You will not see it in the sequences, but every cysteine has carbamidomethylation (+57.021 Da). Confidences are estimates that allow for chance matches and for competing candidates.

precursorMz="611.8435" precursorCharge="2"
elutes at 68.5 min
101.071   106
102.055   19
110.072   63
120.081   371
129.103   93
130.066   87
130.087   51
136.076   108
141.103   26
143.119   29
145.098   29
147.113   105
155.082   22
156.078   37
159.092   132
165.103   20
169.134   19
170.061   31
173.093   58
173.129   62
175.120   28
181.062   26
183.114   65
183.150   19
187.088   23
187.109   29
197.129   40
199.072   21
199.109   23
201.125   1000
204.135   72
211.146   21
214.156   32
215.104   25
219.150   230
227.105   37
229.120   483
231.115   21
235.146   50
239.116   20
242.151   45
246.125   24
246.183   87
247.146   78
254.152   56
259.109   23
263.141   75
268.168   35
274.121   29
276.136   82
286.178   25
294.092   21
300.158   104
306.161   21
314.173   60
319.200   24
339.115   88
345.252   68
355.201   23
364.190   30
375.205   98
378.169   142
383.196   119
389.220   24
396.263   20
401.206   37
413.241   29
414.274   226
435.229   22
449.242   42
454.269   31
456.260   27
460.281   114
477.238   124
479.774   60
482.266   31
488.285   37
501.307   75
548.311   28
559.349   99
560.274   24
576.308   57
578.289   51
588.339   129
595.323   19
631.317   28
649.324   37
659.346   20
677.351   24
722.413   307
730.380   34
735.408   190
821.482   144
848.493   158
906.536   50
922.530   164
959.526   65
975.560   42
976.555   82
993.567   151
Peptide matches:
- VFQLFSSPLGK: very strong
Share of listed intensity explained: 31% | Backbone bonds with an ion: 8 of 10 | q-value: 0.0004 | Protein's organism: Zalophus californianus | Residues whose order the peaks leave open: V1-F2, P8-L9
Interpreted peaks: {"147.11": "y(1)", "204.14": "y(2)", "414.27": "y(4)", "501.31": "y(5)", "588.34": "y(6)", "735.41": "y(7)", "848.49": "y(8)", "976.56": "y(9)", "247.15": "b(2)", "375.21": "b(3)", "488.29": "b(4)", "129.10": "y(1)-H2O", "130.09": "y(1)-NH3", "187.11": "y(2)-NH3", "396.26": "y(4)-H2O", "242.15": "y(5)-H2O²⁺", "959.53": "y(9)-NH3", "479.77": "y(9)-H2O²⁺", "219.15": "a(2)", "268.17": "int. PLG", "355.20": "int. SPLG", "389.22": "int. FQL", "435.23": "int. LFSS", "101.07": "imm Q", "120.08": "imm F"}
Probably mixed in: DLATVYVDVVK/2 at m/z 611.34, with b(2) 229.12, y(2) 246.18, b(3) 300.16, y(3) 345.25, b(4) 401.21, y(4) 460.28, y(5) 559.35, y(6) 722.41, y(7) 821.48, y(8) 922.53, y(9) 993.57

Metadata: The biological source of the sample is Zalophus californianus. Digest: trypsin. Acquisition was done on Orbitrap Fusion Lumos.